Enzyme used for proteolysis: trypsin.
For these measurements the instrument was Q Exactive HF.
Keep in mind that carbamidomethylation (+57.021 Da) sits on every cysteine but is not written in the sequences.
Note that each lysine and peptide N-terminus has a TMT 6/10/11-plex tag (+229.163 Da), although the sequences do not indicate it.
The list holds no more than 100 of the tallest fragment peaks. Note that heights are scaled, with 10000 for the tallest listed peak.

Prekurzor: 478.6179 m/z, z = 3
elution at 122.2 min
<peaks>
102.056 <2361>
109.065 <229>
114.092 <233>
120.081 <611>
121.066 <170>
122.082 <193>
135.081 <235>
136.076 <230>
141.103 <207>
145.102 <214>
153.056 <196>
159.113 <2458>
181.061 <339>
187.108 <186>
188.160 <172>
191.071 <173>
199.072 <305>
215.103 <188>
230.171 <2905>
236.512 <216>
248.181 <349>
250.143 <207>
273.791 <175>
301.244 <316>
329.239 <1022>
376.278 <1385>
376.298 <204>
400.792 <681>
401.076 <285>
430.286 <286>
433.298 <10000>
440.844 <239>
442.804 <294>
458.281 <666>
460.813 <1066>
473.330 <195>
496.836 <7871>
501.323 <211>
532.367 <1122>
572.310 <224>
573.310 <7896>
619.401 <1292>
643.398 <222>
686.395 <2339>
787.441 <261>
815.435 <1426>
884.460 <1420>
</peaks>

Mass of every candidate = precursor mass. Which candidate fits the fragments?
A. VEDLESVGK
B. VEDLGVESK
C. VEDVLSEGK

A, VEDLESVGK. Per candidate, the matched b and y ions number 9 for A, 5 for B and 5 for C.

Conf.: high, 99%
Peak assignments:
* 102.06 = imm(E)
* 159.11 = internal SV-28
* 187.11 = internal SV
* 230.17 = intact tag
* 301.24 = a1
* 329.24 = b1
* 376.28 = y1
* 430.29 = a2
* 433.30 = y2
* 458.28 = b2
* 532.37 = y3
* 573.31 = b3
* 619.40 = y4
* 686.40 = b4
* 787.44 = a5
* 815.44 = b5
* 884.46 = b6-18